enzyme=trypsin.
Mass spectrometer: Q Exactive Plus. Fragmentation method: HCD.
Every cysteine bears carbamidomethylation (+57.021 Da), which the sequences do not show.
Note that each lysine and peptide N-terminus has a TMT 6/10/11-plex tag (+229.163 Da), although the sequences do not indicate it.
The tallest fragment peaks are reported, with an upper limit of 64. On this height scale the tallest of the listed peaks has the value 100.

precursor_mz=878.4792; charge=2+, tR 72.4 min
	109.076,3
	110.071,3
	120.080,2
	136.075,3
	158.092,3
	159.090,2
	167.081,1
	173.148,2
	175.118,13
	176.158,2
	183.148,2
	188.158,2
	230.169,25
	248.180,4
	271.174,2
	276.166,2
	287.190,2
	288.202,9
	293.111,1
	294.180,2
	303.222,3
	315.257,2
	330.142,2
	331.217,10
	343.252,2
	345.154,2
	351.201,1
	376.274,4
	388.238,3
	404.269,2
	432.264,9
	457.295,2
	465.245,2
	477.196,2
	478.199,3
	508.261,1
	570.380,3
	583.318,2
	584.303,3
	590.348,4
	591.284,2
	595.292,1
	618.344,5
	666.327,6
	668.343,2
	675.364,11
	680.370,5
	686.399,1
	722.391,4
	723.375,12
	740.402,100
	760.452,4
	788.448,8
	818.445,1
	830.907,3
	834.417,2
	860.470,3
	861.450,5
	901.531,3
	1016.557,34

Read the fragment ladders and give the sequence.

The precursor, m/z 878.4792 with charge state 2+, has neutral mass 1754.944 Da.

y ladder as read from the C-terminus, with water plus a proton (19.018) as the base:
y1 175.118: +156.100 = R
y2 276.166: +101.048 = T
y? 740.402: +464.236 = an unresolved gap
Between the last y ion and the whole peptide (MH+): 1015.55 = an unresolved gap

b series from the N-terminal end, starting value H+ (1.007):
b1 331.217: +330.210 = T with the terminal +229.16
b2 432.264: +101.047 = T
b3 618.344: +186.080 = W
b4 675.364: +57.020 = G
b5 788.448: +113.084 = L/I
b6 901.531: +113.083 = L/I
b7 1016.557: +115.026 = D

These steps get as far as TTWGLLD[464.236 Da]TR, leaving the gaps open. L = Leu or Ile.

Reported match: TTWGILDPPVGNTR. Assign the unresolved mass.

464.236 = PPVGN (calculated 464.238)
The peptide's calculated mass is 1754.952 Da.

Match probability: 0.99
Fragment matches:
158.092	y1-NH3
159.090	immonium W
175.118	y1
230.169	cleaved tag
276.166	y2
294.180	int(PPV)
303.222	a1
331.217	b1
345.154	int(TWG)
351.201	int(PPVG)
404.269	a2
432.264	b2
465.245	int(PPVGN)
590.348	a3
618.344	b3
675.364	b4
722.391	y7-H2O
723.375	y7-NH3
740.402	y7
760.452	a5
788.448	b5
901.531	b6
1016.557	b7